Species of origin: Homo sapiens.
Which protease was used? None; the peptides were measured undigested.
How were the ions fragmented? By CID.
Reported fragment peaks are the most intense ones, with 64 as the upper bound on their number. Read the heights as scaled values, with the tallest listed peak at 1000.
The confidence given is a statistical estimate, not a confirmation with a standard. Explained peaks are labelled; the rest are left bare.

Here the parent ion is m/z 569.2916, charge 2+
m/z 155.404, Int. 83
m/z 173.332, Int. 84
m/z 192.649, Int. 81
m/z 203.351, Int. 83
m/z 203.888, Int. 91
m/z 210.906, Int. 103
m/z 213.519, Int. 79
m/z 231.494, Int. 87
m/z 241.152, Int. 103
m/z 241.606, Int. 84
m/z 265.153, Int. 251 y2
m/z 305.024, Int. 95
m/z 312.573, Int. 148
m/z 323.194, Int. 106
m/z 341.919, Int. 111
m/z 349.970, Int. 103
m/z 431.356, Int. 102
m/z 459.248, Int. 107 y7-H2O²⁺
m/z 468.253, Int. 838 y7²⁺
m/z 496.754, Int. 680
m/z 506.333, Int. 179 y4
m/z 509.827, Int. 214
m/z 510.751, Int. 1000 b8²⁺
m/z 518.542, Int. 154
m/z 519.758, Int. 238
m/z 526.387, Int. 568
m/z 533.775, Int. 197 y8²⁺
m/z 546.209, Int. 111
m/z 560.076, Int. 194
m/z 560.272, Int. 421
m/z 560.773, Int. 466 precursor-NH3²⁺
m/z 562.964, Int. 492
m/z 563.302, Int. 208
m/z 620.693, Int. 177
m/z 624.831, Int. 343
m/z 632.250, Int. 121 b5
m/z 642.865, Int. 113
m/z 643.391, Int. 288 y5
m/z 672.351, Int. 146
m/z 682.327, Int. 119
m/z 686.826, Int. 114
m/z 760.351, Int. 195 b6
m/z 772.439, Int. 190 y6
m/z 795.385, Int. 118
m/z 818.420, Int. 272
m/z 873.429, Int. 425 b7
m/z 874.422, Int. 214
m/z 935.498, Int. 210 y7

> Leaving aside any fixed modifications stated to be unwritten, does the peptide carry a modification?
Negative.

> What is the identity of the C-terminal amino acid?
V (valine).

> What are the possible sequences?
* AMYEHKIFV (prob. 99%)

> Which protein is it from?
Glucose-6-phosphate isomerase (GPI, P06744), residues 492 to 500.

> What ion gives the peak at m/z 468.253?
At m/z 468.253 the ion is y7²⁺, which denotes the last 7 residues (YEHKIFV), charge 2+.

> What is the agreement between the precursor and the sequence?
Calc. m/z 569.2917, error -0.2 ppm.